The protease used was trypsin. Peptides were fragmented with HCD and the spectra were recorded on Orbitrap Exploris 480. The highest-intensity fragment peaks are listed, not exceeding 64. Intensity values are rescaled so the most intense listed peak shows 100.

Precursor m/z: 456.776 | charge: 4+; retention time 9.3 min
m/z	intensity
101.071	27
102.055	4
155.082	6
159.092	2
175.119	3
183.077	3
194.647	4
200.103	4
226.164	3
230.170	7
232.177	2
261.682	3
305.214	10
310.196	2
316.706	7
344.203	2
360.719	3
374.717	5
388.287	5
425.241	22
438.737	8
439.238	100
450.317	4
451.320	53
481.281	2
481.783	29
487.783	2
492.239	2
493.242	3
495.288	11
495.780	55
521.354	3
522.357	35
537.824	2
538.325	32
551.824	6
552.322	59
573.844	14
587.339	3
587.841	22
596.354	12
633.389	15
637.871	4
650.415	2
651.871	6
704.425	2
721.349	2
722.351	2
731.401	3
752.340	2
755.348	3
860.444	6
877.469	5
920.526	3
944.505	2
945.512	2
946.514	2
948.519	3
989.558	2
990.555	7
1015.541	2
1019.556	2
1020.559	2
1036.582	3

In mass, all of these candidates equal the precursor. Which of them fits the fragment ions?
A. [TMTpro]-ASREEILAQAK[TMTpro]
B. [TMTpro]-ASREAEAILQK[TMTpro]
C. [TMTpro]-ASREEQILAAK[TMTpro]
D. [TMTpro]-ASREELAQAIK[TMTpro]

Option A: [TMTpro]-ASREEILAQAK[TMTpro]. Number of matched b and y ions: 14 for A, 6 for B, 9 for C and 8 for D.

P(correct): 99%
Explained peaks: {"immonium Q": 101.07, "immonium E": 102.06, "int. AQ": 200.10, "y1^2": 226.16, "y2^2": 261.68, "tag ion": 305.21, "b3^2": 310.20, "b4^2": 374.72, "b5^2": 439.24, "y1": 451.32, "b6^2": 495.78, "y2": 522.36, "b7^2": 552.32, "b8^2": 587.84, "y3-17": 633.39, "y3": 650.42, "b9^2": 651.87, "y4-17": 704.43, "b4-17": 731.40, "b5-17": 860.44, "b5": 877.47, "b6": 990.56}